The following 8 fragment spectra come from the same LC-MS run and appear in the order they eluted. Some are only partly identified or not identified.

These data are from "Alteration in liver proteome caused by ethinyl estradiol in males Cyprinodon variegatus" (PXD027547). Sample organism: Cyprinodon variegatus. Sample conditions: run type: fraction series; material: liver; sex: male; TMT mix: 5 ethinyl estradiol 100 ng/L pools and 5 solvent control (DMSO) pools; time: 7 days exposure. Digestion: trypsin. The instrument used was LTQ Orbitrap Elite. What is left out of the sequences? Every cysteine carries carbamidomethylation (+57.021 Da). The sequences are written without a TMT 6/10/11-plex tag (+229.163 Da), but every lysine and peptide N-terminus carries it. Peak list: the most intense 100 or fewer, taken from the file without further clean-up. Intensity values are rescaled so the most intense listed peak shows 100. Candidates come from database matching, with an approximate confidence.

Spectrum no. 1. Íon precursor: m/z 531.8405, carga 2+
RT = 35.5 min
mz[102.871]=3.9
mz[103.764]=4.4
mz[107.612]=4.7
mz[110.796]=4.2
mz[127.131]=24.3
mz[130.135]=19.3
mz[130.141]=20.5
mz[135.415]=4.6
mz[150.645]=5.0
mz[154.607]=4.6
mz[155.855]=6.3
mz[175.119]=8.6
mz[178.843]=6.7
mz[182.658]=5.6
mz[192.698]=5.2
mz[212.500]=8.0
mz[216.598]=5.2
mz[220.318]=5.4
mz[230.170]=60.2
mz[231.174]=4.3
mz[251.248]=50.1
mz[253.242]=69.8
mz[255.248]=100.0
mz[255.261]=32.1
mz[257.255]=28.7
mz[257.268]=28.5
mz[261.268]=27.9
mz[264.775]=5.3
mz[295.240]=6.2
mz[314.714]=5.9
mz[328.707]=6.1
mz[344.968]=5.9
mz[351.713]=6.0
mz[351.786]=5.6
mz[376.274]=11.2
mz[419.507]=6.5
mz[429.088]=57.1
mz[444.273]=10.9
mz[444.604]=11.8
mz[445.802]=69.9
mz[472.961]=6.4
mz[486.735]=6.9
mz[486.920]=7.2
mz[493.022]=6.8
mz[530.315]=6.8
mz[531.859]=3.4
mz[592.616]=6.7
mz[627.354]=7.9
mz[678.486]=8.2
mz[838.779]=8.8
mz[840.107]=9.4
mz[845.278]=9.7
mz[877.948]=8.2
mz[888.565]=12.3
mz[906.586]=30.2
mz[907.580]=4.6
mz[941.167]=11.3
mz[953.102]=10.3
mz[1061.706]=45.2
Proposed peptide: unassigned

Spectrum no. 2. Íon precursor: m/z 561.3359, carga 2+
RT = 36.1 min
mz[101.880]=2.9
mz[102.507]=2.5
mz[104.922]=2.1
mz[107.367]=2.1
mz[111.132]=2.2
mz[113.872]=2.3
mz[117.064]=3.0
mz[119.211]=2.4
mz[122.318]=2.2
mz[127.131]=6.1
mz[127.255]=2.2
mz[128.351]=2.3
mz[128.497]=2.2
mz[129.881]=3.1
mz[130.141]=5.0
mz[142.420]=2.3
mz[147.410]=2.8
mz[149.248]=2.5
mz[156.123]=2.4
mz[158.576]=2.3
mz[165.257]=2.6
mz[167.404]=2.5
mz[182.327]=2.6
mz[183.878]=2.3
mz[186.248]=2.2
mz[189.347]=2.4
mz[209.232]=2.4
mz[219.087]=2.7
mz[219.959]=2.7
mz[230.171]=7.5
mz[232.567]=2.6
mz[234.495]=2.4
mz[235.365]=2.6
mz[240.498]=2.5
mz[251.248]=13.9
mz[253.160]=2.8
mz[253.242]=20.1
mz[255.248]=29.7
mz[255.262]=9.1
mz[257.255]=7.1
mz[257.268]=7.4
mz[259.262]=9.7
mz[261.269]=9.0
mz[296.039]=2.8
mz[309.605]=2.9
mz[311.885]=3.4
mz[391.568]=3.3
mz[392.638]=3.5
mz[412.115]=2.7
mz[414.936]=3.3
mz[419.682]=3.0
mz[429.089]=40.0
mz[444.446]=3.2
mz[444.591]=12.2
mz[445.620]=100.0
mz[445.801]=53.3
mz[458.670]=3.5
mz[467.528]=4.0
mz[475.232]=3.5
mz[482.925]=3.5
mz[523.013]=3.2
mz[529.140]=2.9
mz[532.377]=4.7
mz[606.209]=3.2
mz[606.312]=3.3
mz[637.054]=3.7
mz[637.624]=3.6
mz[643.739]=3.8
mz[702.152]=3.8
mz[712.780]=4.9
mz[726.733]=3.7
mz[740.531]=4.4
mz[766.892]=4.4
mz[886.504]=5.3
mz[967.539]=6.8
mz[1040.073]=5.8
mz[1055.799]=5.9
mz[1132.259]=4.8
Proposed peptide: unknown

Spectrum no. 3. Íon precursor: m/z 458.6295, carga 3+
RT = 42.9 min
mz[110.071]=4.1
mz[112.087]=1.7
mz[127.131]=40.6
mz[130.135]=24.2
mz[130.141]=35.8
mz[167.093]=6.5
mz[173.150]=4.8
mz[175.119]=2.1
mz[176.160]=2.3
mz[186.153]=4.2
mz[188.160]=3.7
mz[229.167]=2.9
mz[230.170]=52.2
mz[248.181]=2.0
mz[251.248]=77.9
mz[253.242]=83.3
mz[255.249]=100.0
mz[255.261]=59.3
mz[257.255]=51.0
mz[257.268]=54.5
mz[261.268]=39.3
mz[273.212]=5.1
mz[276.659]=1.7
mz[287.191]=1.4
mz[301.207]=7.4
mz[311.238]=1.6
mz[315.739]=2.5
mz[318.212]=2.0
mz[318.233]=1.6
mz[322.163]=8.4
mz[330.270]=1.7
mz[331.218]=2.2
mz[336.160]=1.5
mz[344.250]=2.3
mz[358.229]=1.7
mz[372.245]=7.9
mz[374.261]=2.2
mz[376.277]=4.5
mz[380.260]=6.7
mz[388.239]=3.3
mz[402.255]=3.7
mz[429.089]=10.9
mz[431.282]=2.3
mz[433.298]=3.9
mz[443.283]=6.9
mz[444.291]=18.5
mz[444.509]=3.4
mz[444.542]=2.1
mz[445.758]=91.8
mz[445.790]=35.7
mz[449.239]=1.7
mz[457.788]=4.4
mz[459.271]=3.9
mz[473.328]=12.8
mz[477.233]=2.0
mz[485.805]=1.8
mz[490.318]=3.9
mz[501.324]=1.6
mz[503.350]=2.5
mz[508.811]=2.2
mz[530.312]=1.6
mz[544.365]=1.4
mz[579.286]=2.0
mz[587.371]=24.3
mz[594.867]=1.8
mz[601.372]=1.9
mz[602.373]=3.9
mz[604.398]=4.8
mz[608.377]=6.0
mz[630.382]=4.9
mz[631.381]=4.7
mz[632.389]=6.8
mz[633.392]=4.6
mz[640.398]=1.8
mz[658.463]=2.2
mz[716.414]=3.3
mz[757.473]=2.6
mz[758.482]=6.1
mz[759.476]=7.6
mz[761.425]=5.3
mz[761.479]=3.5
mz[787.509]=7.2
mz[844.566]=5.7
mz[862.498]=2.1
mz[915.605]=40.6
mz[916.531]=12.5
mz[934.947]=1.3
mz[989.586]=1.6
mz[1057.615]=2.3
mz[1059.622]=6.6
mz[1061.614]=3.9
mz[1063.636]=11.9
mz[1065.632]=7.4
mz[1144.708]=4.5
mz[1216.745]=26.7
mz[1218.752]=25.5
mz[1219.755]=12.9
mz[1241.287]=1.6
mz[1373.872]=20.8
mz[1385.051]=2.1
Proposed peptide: AKEPGGK
Estimated confidence: 0.90
Alternatives: -
PTMs: only the fixed ones
Calculated mass: 1372.8647 Da
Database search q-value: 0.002
Residues whose order the peaks leave open: none
Explained peaks: reporter ion (127.131), reporter ion (130.135), reporter ion (130.141), intact tag (230.170), a1 (273.212), b1 (301.207), y1 (376.277), y2 (433.298), y3 (490.318), y4 (587.371), b2 (658.463), y5 (716.414), b3 (787.509), precursor (1373.872)

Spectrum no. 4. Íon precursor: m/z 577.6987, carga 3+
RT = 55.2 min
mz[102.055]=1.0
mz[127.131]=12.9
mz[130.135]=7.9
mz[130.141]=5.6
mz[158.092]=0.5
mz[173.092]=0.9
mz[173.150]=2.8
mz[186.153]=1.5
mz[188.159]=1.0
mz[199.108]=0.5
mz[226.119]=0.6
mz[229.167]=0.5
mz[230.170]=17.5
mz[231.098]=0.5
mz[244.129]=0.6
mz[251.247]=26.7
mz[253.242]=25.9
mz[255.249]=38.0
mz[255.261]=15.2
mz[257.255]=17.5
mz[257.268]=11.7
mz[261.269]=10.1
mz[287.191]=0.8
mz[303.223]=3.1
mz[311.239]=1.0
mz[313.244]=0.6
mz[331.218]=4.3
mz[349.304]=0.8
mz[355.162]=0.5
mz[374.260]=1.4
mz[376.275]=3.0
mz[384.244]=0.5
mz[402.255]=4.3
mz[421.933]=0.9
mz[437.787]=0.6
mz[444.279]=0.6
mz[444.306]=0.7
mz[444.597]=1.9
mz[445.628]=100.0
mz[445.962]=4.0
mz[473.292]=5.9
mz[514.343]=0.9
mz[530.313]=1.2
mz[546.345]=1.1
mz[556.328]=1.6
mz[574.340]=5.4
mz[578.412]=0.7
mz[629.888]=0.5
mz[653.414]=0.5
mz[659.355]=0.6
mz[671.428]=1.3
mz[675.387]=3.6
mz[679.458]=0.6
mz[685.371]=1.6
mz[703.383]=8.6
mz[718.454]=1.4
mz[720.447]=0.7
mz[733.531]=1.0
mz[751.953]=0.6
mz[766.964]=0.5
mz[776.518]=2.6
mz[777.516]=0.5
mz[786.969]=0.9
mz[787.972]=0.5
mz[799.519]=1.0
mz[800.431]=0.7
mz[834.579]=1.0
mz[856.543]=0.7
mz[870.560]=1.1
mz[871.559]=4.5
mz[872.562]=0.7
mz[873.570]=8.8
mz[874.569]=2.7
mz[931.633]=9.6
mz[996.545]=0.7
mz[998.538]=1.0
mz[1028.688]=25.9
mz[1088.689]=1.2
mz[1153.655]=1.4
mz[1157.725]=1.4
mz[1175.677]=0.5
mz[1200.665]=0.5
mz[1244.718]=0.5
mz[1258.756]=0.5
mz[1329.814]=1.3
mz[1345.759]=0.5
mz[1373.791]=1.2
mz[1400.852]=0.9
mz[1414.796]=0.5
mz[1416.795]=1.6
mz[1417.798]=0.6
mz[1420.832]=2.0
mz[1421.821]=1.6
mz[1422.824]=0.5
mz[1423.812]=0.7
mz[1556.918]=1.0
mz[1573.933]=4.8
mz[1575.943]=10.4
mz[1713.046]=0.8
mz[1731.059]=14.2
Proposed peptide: TAATEPPTKK
Estimated confidence: 0.90
Alternatives: -
PTMs: only the fixed ones
Calculated mass: 1730.0547 Da
Residues whose order the peaks leave open: none
Explained peaks: imm(E) (102.055), reporter ion (127.131), reporter ion (130.135), reporter ion (130.141), intact tag (230.170), a1 (303.223), b1 (331.218), a2 (374.260), y1 (376.275), b2-18 (384.244), b2 (402.255), b3 (473.292), a4 (546.345), b4-18 (556.328), b4 (574.340), y7(2+) (629.888), a5 (675.387), b5-18 (685.371), b5 (703.383), y2 (733.531), b6 (800.431), y3 (834.579), y4 (931.633), b8 (998.538), y5 (1028.688), y6 (1157.725), y8 (1329.814), y9 (1400.852), precursor (1731.059)

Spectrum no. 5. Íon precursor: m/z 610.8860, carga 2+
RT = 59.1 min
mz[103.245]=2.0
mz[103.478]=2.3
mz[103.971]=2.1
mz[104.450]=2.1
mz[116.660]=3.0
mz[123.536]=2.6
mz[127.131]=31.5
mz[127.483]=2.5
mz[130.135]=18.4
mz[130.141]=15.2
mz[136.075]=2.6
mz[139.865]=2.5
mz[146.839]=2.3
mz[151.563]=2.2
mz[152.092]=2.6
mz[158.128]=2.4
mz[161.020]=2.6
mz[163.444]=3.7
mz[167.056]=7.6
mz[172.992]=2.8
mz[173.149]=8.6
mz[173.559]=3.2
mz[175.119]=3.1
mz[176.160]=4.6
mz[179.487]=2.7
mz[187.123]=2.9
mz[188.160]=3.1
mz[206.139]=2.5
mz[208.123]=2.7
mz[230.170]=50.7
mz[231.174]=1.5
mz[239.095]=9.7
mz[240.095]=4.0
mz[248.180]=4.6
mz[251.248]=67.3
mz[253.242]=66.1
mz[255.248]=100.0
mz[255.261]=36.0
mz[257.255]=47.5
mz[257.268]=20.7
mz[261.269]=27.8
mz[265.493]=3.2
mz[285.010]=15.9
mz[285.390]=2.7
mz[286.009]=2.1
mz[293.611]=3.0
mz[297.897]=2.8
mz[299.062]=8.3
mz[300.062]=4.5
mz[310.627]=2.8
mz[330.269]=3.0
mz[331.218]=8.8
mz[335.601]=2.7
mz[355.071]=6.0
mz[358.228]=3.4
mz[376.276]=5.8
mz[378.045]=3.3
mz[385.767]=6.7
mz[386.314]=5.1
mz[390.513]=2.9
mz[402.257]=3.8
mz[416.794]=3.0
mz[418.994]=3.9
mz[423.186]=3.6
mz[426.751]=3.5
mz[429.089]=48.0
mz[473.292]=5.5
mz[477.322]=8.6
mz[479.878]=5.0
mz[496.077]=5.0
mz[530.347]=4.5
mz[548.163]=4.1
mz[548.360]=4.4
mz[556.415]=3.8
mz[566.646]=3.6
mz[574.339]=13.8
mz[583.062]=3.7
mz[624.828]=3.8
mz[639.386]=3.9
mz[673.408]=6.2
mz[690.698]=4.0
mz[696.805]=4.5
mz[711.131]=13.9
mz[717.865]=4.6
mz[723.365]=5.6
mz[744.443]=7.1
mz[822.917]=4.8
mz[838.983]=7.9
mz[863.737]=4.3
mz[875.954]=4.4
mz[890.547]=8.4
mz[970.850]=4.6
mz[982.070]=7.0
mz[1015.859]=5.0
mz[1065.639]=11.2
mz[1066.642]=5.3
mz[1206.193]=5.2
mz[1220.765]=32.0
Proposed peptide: TAATVATK
Estimated confidence: 0.85
Alternatives: something unlisted, 0.15
PTMs: only the fixed ones
Calculated mass: 1219.7542 Da
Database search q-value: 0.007
Residues whose order the peaks leave open: none
Explained peaks: reporter ion (127.131), reporter ion (130.135), reporter ion (130.141), intact tag (230.170), intact tag iso1 (231.174), b1 (331.218), y1 (376.276), b2 (402.257), b3 (473.292), y2 (477.322), y3-18 (530.347), y3 (548.360), b4 (574.339), b5 (673.408), b6 (744.443), y7 (890.547), precursor (1220.765)

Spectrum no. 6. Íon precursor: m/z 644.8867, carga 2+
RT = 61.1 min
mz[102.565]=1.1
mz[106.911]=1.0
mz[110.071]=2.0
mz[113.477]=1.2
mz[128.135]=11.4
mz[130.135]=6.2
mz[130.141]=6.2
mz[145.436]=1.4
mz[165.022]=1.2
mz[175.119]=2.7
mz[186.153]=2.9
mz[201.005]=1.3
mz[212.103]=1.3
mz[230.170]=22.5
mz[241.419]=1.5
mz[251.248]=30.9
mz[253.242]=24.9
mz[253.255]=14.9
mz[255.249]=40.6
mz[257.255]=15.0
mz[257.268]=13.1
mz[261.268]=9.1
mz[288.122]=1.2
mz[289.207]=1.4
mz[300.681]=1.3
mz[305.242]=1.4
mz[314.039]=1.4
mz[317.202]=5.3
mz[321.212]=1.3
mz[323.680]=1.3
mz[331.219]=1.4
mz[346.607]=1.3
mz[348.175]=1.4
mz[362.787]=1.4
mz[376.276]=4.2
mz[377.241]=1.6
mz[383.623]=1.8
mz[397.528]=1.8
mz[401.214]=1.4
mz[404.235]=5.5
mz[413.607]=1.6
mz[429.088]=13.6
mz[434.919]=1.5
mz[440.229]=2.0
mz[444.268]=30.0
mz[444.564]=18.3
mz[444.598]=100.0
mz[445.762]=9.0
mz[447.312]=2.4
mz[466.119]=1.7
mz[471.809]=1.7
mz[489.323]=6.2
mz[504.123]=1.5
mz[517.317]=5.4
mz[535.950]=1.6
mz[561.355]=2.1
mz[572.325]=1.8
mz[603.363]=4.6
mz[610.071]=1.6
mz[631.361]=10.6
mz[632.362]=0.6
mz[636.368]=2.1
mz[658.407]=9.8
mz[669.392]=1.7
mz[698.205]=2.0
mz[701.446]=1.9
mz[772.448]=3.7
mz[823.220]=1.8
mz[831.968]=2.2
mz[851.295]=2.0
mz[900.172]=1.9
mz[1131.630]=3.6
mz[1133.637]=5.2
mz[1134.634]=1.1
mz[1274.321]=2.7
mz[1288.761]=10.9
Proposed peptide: SSLNPNAK
Estimated confidence: 0.90
Alternatives: -
PTMs: only the fixed ones
Calculated mass: 1287.7552 Da
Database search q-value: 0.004
Residues whose order the peaks leave open: none
Explained peaks: reporter ion (128.135), reporter ion (130.135), reporter ion (130.141), intact tag (230.170), a1 (289.207), b1 (317.202), y1 (376.276), b2 (404.235), y2 (447.312), a3 (489.323), b3 (517.317), y3 (561.355), a4 (603.363), b4 (631.361), b4 iso1 (632.362), precursor-17(2+) (636.368), y4 (658.407), y5 (772.448), precursor (1288.761)

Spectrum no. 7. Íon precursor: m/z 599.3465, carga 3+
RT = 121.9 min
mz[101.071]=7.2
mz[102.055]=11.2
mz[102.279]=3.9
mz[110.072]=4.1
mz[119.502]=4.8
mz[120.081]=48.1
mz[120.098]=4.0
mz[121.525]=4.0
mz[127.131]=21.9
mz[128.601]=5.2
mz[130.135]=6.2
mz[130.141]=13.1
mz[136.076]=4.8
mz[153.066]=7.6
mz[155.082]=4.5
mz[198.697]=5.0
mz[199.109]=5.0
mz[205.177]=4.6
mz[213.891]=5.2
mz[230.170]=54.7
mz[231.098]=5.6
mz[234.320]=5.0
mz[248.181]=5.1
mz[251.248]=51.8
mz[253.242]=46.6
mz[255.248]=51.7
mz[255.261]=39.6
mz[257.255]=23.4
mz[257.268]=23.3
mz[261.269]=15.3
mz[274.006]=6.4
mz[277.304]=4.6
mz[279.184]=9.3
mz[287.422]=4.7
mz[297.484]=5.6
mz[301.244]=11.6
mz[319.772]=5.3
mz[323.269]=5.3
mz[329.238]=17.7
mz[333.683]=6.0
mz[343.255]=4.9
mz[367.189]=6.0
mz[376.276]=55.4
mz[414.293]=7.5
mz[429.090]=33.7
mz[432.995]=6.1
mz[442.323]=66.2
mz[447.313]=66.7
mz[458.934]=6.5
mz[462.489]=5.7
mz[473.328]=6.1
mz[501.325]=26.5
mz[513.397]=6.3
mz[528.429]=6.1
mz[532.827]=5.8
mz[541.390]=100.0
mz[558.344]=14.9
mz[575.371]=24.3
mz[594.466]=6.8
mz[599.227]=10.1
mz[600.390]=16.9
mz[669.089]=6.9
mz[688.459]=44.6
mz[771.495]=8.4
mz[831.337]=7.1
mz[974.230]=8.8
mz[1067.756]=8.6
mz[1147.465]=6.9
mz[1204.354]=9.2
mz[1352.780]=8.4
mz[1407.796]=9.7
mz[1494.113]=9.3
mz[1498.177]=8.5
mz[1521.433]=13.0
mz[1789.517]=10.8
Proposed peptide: VLVFTEDSTQAK
Estimated confidence: 0.98
Alternatives: -
PTMs: only the fixed ones
Calculated mass: 1795.0133 Da
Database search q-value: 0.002
Residues whose order the peaks leave open: T5-T9
Explained peaks: imm(Q) (101.071), imm(E) (102.055), imm(F) (120.081), reporter ion (127.131), reporter ion (130.135), reporter ion (130.141), intact tag (230.170), internal-TE (231.098), a1 (301.244), b1 (329.238), y1 (376.276), b2 (442.323), y2 (447.313), a3 (513.397), b3 (541.390), y3-17 (558.344), y3 (575.371), b4 (688.459), b5-18 (771.495)

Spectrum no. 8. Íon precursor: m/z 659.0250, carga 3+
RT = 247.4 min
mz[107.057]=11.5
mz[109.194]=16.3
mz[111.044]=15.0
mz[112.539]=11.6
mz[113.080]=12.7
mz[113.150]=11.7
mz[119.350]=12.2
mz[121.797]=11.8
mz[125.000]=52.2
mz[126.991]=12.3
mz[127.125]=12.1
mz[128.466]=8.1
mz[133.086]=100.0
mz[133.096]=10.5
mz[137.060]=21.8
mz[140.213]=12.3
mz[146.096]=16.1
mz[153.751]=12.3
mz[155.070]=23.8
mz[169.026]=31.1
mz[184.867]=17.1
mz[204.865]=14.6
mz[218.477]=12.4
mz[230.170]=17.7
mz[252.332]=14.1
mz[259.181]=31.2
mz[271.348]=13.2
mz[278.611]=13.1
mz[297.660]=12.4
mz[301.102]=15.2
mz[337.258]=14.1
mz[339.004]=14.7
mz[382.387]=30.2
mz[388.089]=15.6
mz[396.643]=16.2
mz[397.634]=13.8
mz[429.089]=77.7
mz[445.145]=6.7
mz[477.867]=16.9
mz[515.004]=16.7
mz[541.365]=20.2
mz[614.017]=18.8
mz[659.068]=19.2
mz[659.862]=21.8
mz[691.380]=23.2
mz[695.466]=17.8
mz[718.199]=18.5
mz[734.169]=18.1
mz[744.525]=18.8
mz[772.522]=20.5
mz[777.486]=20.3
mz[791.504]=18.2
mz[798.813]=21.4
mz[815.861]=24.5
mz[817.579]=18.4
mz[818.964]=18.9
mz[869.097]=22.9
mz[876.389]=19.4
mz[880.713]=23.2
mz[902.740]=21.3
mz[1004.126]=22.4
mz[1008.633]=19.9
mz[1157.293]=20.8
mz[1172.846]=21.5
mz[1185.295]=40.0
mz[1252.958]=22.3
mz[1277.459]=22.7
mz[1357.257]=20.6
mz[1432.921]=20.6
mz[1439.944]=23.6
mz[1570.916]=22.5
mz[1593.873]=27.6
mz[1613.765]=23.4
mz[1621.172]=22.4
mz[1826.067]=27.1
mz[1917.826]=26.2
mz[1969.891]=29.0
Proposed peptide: unknown